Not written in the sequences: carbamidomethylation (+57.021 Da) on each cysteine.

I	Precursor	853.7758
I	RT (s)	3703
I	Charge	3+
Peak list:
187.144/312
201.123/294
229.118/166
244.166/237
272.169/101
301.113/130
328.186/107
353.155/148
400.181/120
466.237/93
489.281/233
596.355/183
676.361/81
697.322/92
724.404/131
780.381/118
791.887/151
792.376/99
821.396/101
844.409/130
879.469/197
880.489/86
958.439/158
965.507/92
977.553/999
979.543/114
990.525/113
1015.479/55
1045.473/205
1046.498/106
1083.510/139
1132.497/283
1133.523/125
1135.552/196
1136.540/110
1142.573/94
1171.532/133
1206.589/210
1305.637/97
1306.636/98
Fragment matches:
y6+	596.355
y7+ +Q	724.404
y9+ +GV	880.489
y10+ +P	977.553
y10++	489.281
b11+	879.469
b13+ +GM(ox)	1083.510
b14-H2O+	1136.540
Matches:
1) IPAGQGAGGAVGM(ox)AGSGNIPGVQGPPLGR | 60%
2) none of these | 40%
Likely co-fragmented peptide: GSLGGGFSSGGFSGGSFSR, charge 2, m/z 854.39; its peaks: y7+ 697.322, y10+ 958.439, y11+ 1045.473, y12+ 1132.497

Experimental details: Sample origin: Nasonia vitripennis. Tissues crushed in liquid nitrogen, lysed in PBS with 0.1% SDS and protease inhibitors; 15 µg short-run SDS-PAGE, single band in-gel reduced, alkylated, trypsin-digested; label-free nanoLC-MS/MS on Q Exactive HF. Digestion enzyme: trypsin. Instrument: Q Exactive HF.